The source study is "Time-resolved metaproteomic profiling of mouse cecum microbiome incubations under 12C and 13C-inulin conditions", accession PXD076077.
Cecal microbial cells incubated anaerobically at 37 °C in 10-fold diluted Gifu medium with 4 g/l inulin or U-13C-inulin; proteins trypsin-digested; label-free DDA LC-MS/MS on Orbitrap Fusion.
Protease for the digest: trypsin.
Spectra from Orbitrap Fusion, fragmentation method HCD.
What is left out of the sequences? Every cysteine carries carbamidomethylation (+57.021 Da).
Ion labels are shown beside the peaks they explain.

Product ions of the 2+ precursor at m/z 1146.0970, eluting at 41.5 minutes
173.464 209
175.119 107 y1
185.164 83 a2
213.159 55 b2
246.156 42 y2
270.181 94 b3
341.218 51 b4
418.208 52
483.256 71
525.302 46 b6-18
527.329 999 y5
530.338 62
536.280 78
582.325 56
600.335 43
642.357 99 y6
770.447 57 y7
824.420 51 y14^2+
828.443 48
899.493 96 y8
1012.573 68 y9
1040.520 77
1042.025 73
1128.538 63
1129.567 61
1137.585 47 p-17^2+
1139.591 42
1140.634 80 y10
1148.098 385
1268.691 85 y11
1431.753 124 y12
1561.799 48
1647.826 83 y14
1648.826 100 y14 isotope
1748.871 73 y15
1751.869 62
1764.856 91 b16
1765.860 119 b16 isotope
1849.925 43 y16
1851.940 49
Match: VIGATTTSEYQQIEKDPALAR, near certain
Modified residues: none
Chemical formula: C99H163N27O35
Theoretical neutral mass: 2290.1805 Da
Bonds covered: 16 of 20
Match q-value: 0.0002
Precursor neutral mass: 2290.179 Da
Residues whose order the peaks leave open: V1-I2, S8-E9, P17-L19